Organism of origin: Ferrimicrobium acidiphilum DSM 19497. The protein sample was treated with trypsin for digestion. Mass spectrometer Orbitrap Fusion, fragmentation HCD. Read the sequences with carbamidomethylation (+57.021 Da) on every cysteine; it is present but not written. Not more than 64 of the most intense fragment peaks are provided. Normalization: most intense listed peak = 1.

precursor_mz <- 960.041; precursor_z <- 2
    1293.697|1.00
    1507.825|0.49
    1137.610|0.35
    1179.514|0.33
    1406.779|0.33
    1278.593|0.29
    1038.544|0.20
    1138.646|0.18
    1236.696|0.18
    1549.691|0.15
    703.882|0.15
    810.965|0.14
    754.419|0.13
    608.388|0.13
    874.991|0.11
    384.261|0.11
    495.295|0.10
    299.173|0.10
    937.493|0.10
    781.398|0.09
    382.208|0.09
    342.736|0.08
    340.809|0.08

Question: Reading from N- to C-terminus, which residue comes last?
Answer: K, that is, lysine.

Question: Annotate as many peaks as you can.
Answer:
  781.398 y7
  937.493 y8
  1038.544 y9
  1137.610 y10
  1236.696 y11
  1293.697 y12
  1406.779 y13
  703.882 y13++
  1507.825 y14
  754.419 y14++
  810.965 y15++
  874.991 y17++
  299.173 b4
  495.295 b6-H2O
  608.388 b7-H2O

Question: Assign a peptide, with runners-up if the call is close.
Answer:
1) GIGALTIGVVTRPFGFEGK | 0.99